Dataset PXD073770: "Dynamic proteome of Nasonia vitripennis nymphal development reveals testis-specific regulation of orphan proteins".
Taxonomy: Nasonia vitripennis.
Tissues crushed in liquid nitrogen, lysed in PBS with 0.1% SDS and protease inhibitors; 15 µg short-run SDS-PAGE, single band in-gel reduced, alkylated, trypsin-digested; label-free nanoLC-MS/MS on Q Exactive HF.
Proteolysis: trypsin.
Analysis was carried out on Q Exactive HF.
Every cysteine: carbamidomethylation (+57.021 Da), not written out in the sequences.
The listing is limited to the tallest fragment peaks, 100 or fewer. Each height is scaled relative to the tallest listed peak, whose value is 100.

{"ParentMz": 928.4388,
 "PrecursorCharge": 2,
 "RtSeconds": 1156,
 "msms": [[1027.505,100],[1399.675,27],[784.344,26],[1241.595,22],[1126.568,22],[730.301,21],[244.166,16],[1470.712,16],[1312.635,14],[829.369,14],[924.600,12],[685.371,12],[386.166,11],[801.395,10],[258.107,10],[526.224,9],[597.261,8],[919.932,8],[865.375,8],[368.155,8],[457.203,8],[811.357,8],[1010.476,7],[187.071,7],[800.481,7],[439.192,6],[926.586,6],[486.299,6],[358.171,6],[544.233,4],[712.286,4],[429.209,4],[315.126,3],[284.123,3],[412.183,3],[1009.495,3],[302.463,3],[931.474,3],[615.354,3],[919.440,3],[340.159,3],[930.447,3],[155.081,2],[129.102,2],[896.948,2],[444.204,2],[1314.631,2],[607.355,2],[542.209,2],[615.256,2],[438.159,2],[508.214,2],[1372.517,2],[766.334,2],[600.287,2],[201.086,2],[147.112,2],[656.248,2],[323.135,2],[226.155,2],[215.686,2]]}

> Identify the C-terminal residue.
Lysine, written K.

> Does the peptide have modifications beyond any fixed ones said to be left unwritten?
No.

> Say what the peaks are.
147.112: y1, 244.166: y2, 486.299: y4, 615.354: y5, 801.395: y7, 930.447: y8, 1027.505: y9, 1126.568: y10, 1241.595: y11, 1312.635: y12, 1399.675: y13, 1470.712: y14, 386.166: b5, 457.203: b6, 544.233: b7, 730.301: b9, 829.369: b10, 129.102: y1-H2O, 226.155: y2-H2O, 1009.495: y9-H2O, 1010.476: y9-NH3, 368.155: b5-H2O, 439.192: b6-H2O, 526.224: b7-H2O, 597.261: b8-H2O, 712.286: b9-H2O, 811.357: b10-H2O, 358.171: a5, 429.209: a6, 919.440: precursor-H2O++, 919.932: precursor-NH3++, 187.071: int GE, 201.086: int EA, 258.107: int AGE, 284.123: int PEG, 315.126: int GAGE, 542.209: int PEGEE, 656.248: int PEGEEN

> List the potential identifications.
AGAGEASADVPEGEENKPK (confidence 99%)

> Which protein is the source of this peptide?
Methionine aminopeptidase 2 (100117535, A0A7M7G2S0), residues 47 to 65.

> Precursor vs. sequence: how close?
The mass error is +1.9 ppm, as the calculated m/z is 928.4371.